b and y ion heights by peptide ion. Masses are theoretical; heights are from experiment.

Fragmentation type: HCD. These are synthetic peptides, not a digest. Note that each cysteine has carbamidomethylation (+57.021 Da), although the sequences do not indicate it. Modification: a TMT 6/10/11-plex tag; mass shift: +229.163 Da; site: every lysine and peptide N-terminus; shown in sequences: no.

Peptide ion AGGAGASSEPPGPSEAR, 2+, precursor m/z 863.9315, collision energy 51
175.119	969	y1
246.156	759	y2
301.207	579	b1
358.229	420	b2
375.199	40	y3
415.250	589	b3
462.231	40	y4
486.287	490	b4
543.309	999	b5
557.262	130	y11^2
559.283	180	y5
614.346	589	b6
616.305	170	y6
701.378	410	b7
713.358	270	y7
788.410	180	b8
810.410	519	y8
917.453	100	b9

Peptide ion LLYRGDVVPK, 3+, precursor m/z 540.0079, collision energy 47
237.168	80	y2^2
343.254	350	b1
376.276	340	y1
388.255	50	b4^2
416.766	20	b5^2
456.338	420	b2
473.328	999	y2
474.279	699	b6^2
523.813	50	b7^2
572.397	60	y3
619.402	150	b3
671.465	20	y4
843.514	20	y6
947.551	150	b6
1046.620	40	b7
1145.688	10	b8

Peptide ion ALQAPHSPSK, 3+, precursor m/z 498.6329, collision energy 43
280.684	50	y3^2
301.207	220	b1
376.276	270	y1
392.729	10	y5^2
414.291	390	b2
424.253	50	b6^2
463.308	250	y2
467.769	20	b7^2
542.350	999	b3
560.361	609	y3
613.387	889	b4
647.393	260	y4
710.440	30	b5
784.451	20	y5
881.504	10	y6

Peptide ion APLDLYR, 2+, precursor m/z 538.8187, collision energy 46
175.119	799	y1
301.207	659	b1
338.182	110	y2
398.260	80	b2
451.266	659	y3
511.344	140	b3
566.293	70	y4
626.371	999	b4
679.377	30	y5
739.455	60	b5
776.430	150	y6

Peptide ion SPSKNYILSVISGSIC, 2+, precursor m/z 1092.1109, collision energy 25
179.048	110	y1
292.133	100	y2
317.202	120	b1
379.165	30	y3
436.186	40	y4
523.218	190	y5
636.302	160	y6
681.413	120	b8^2
724.929	130	b9^2
735.371	30	y7
774.464	430	b10^2
822.403	60	y8
831.006	999	b11^2
874.522	490	b12^2
903.032	200	b13^2
935.487	50	y9
946.548	819	b14^2
972.588	30	b5
1003.090	719	b15^2
1135.651	50	b6
1248.735	100	b7
1361.819	80	b8
1547.920	30	b10
1661.004	30	b11

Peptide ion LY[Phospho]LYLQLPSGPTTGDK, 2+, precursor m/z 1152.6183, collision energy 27
343.254	60	b1
376.276	270	y1
491.303	20	y2
548.324	60	y3
586.284	40	b2
649.372	40	y4
699.368	80	b3
847.472	70	y6
862.431	130	b4
904.494	100	y7
975.515	190	b5
991.526	40	y8
1088.578	999	y9
1201.663	250	y10
1216.658	709	b7
1313.711	30	b8
1329.721	100	y11
1442.805	70	y12
1605.869	40	y13
1718.953	20	y14
1928.961	50	b15

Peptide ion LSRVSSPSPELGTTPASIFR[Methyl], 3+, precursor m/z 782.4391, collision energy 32
189.135	400	y1
293.697	90	b3^2
336.203	50	y2
352.708	190	y6^2
386.748	60	b5^2
403.232	50	y7^2
430.264	140	b6^2
449.287	30	y3
478.790	40	b7^2
522.306	300	b8^2
536.319	999	y4
538.809	60	y10^2
570.832	30	b9^2
607.356	80	y5
635.354	999	b10^2
651.856	240	y12^2
691.896	500	b11^2
704.409	829	y6
720.406	300	b12^2
770.930	240	b13^2
805.457	350	y7
821.454	320	b14^2
859.520	40	b6
905.499	40	b16^2
906.504	180	y8
949.015	60	b17^2
963.526	939	y9
1005.557	20	b18^2
1043.605	150	b8
1076.610	160	y10
1079.091	20	b19^2
1205.652	40	y11
1269.700	60	b10
1302.705	80	y12

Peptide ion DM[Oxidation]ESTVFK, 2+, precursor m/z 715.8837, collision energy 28
345.197	999	b1
376.276	909	y1
492.233	130	b2
523.344	729	y2
621.275	350	b3
622.413	330	y3
723.460	300	y4
809.355	150	b5
810.492	410	y5
908.423	210	b6
939.535	150	y6
1055.492	150	b7

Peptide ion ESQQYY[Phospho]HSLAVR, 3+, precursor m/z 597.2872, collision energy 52
175.119	999	y1
274.187	130	y2
341.703	20	y6^2
345.224	160	y3
359.213	829	b1
446.245	779	b2
458.309	130	y4
545.341	440	y5
574.303	689	b3
682.399	120	y6
702.362	340	b4
865.425	60	b5

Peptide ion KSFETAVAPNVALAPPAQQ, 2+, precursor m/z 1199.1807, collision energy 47
147.076	250	y1
275.135	218	y2
346.172	114	y3
443.225	500	y4
540.278	999	y5
587.428	655	b1
674.460	250	b2
752.432	21	b10^2
821.529	167	b3
894.504	31	y9
950.571	530	b4
1051.619	437	b5
1122.656	530	b6
1221.724	260	b7
1292.761	135	b8

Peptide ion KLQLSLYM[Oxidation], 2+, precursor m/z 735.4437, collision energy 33
166.053	240	y1
329.117	320	y2
442.201	20	y3
471.331	260	b4^2
514.847	999	b5^2
529.233	20	y4
571.389	939	b6^2
587.428	80	b1
652.921	450	b7^2
700.512	40	b2
828.571	60	b3
941.655	50	b4
1028.687	90	b5
1141.771	60	b6
1304.834	20	b7

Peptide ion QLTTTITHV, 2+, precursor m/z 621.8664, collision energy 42
255.145	999	y2
356.193	210	y3
358.229	709	b1
469.277	10	y4
471.313	490	b2
563.327	10	b8^2
572.361	440	b3
673.408	480	b4
774.456	739	b5
887.540	180	b6
988.588	110	b7